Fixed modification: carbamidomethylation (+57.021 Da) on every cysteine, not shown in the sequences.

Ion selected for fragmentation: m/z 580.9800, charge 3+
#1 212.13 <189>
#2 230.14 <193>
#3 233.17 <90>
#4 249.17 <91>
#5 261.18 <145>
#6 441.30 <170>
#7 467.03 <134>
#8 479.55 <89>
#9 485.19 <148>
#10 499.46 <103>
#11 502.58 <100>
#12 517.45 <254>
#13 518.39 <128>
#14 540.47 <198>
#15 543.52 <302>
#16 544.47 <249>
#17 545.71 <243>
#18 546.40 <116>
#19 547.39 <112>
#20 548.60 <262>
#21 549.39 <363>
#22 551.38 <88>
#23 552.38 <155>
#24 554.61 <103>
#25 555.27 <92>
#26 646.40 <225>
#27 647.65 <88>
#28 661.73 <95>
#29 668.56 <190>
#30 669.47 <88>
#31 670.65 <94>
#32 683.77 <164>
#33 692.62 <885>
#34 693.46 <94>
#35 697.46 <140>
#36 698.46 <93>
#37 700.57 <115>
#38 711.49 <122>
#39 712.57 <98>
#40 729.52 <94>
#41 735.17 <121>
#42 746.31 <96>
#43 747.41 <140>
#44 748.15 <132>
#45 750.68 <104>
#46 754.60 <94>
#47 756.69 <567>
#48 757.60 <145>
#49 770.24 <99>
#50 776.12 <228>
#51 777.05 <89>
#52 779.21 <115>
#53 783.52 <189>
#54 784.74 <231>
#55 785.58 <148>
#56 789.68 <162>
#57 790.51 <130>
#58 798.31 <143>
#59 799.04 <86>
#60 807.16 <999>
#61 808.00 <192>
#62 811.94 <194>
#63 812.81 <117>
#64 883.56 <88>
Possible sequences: {"KTKPYIQVDVGGGQTK with a sodium ion in place of a proton (+21.982 Da); the site is not settled": "90%"}
Peak labels:
230.14: b2 or y2-H2O
548.60: b9^2
646.40: y7
692.62: y13^2
747.41: b14^2 or y14-H2O^2
756.69: y14^2
783.52: y8
807.16: y15^2

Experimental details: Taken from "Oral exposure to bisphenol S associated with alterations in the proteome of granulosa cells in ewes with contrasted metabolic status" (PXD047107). The sample was taken from Ovis aries. The study examines how chronic oral bisphenol S exposure (0 or 50 µg/kg/day) affects the granulosa cell proteome of ewes on restricted or well-fed diets, in a 2x2 design with 4 pooled biological replicates per group. The proteins had been digested by trypsin. Acquired on LTQ Orbitrap Velos. MS2 resolution: low (0.5 m/z tolerance).